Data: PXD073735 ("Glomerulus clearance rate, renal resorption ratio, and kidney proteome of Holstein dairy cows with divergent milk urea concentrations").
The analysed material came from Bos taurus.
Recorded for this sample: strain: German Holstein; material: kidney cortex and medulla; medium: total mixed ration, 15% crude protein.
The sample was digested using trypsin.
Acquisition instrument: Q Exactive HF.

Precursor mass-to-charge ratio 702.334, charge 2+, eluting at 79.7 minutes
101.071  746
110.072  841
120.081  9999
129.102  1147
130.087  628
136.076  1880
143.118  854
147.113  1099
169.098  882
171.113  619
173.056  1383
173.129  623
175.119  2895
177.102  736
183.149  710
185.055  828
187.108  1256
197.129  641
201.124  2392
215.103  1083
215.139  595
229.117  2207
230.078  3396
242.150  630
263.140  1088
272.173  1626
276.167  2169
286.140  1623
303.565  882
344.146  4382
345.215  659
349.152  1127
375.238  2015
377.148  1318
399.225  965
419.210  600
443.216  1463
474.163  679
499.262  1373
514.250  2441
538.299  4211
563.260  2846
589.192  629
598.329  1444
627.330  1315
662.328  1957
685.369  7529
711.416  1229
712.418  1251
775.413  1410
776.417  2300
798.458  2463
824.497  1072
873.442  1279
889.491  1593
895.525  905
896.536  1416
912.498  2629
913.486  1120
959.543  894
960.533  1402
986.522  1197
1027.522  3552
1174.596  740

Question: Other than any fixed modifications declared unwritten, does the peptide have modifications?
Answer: No, nothing to report.

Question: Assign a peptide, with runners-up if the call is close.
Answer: DGGFDNLFYVTR
Certainty: 0.99

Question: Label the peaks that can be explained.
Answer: imm F at 120.081; imm Y at 136.076; b2 at 173.056; int. VT-CO at 173.129; y1 at 175.119; int. VT at 201.124; b3 at 230.078; int. YV at 263.140; y2 at 276.167; a4 at 349.152; y3 at 375.238; b4 at 377.148; b5-H2O at 474.163; y4 at 538.299; b6-NH3 at 589.192; y5 at 685.369; y6 at 798.458; y7 at 912.498; y8 at 1027.522; y9 at 1174.596

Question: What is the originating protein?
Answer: CST complex subunit STN1 (STN1, Q08DB2), residues 286 to 297.

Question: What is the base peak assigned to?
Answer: For m/z 120.081, the assignment is imm F: the immonium ion of phenylalanine.

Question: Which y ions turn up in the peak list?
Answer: y1, y2, y3, y4, y5, y6, y7, y8 and y9.

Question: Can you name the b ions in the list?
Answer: b2, b3 and b4.